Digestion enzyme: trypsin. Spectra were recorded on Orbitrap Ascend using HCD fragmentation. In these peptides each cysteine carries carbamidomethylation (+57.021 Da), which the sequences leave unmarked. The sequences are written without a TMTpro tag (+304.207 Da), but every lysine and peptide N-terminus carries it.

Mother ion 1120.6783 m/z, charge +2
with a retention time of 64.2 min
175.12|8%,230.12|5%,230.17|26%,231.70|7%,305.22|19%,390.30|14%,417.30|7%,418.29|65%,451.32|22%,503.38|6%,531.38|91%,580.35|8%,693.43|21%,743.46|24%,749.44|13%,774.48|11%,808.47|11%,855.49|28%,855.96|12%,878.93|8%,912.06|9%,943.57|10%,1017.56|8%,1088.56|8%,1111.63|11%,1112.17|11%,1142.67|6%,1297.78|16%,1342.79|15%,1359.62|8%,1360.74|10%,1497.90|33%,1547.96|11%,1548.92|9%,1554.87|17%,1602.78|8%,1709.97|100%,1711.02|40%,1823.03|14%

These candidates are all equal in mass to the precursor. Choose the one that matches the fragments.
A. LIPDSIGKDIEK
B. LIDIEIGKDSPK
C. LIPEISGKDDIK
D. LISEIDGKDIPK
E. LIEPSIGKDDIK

A, LIPDSIGKDIEK. The matched b and y ions number 14 for A, 6 for B, 6 for C, 6 for D and 6 for E.

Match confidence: confident
Peak labels:
- 451.32: y1
- 580.35: y2
- 693.43: y3
- 808.47: y4
- 1297.78: y6
- 1497.90: y8
- 749.44: y8²⁺
- 1709.97: y10
- 855.49: y10²⁺
- 1823.03: y11
- 912.06: y11²⁺
- 418.29: b1
- 531.38: b2
- 743.46: b4
- 943.57: b6
- 1547.96: b9
- 774.48: b9²⁺
- 390.30: a1
- 503.38: a2
- 1112.17: parent-NH3²⁺